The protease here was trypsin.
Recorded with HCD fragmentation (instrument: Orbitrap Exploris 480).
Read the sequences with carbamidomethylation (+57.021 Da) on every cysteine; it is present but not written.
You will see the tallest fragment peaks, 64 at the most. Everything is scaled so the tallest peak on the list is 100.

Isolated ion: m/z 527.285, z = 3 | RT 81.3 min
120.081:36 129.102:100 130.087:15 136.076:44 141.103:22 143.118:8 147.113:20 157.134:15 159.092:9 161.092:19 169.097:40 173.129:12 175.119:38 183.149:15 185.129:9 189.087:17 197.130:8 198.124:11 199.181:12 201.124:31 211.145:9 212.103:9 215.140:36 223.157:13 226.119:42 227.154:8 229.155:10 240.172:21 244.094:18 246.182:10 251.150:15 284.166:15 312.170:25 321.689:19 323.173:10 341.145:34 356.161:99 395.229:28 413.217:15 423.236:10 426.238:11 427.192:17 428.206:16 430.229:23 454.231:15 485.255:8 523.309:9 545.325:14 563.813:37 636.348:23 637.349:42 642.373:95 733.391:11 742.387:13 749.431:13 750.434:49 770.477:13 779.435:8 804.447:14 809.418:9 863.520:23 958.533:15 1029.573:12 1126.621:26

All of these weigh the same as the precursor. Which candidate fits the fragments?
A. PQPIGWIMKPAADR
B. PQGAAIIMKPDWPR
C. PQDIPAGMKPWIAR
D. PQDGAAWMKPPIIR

Candidate C: PQDIPAGMKPWIAR. b and y ions matched in the spectrum: 3 for A, 2 for B, 12 for C and 3 for D.

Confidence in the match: 99%
Ions assigned: y5 (642.373), b2 (226.119), y1 (175.119), y10++ (563.813), b3 (341.145), y10 (1126.621), y5++ (321.689), b4 (454.231), y8 (958.533), y4 (545.325), y6 (770.477), y9 (1029.573), y13-NH3++ (733.391), a2 (198.124), a4 (426.238), imm(W) (159.092), internal PAGMK (485.255)